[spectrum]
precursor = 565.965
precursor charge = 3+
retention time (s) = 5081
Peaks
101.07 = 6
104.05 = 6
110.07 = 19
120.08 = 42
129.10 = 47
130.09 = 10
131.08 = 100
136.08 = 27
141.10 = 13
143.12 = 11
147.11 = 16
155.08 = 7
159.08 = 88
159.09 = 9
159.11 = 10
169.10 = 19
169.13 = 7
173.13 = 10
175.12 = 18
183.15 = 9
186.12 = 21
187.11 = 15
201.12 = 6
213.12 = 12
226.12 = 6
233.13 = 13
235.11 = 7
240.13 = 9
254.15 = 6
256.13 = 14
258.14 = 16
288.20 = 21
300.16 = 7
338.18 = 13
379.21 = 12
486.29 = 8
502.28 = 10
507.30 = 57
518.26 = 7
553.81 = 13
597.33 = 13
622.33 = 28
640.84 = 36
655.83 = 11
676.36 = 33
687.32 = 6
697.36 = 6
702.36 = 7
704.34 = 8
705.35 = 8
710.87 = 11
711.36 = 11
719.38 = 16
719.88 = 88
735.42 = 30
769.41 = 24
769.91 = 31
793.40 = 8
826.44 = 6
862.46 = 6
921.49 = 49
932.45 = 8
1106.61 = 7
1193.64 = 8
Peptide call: SAVSASSK[Carbamidomethyl]WLDGFRK [probable, 90%]
PTMs: carbamidomethylation on K8; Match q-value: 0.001; Protein's organism: Mus musculus; Measured neutral mass: 1694.873 Da; Residues whose order the peaks leave open: S1-A2, G12-R14
Assignments: y1 at 147.11, y4 at 507.30, y4++ at 254.15, y5 at 622.33, y6 at 735.42, y7 at 921.49, y8 at 1106.61, y8++ at 553.81, y9 at 1193.64, y9++ at 597.33, y10++ at 640.84, y11++ at 676.36, y12++ at 719.88, y13++ at 769.41, b2 at 159.08, b3 at 258.14, y1-H2O at 129.10, y1-NH3 at 130.09, y12-H2O++ at 710.87, y12-NH3++ at 711.36, b3-H2O at 240.13, a2 at 131.08, int(VS-CO) at 159.11, int(VS-H2O) at 169.10, int(VS) at 187.11, F immonium at 120.08, W immonium at 159.09, y13++ iso1 at 769.91

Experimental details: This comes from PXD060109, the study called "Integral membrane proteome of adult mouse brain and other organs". organism=Mus musculus. The sample: genotype: wild type; material: heart; extract: integral membrane fraction (carbonate-extracted); time: adult. Proteins were cut into peptides with trypsin.